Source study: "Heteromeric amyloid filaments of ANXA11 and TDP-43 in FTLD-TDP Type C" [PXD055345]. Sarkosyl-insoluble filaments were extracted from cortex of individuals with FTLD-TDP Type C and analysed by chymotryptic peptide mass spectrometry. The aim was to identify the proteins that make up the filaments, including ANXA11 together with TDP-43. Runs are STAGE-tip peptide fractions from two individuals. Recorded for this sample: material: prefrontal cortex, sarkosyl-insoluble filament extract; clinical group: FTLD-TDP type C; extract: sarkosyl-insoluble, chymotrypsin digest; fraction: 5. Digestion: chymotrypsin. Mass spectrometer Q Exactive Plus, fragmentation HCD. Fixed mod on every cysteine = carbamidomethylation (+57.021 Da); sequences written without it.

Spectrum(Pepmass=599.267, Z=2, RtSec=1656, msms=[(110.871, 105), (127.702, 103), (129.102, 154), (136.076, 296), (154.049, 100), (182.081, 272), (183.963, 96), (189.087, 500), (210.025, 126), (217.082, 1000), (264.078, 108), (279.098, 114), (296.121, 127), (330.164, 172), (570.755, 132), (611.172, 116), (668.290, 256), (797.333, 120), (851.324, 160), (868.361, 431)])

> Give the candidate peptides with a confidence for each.
SELAEDKENY (confident)

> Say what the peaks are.
immonium Y (136.076), y1 (182.081), a2 (189.087), b2 (217.082), y2-17 (279.098), y2 (296.121), b3 (330.164), y5 (668.290), y6 (797.333), y7 (868.361)

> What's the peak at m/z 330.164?
m/z: 330.164 | Ion: b3 | Description: the first 3 residues (SEL), charge 1+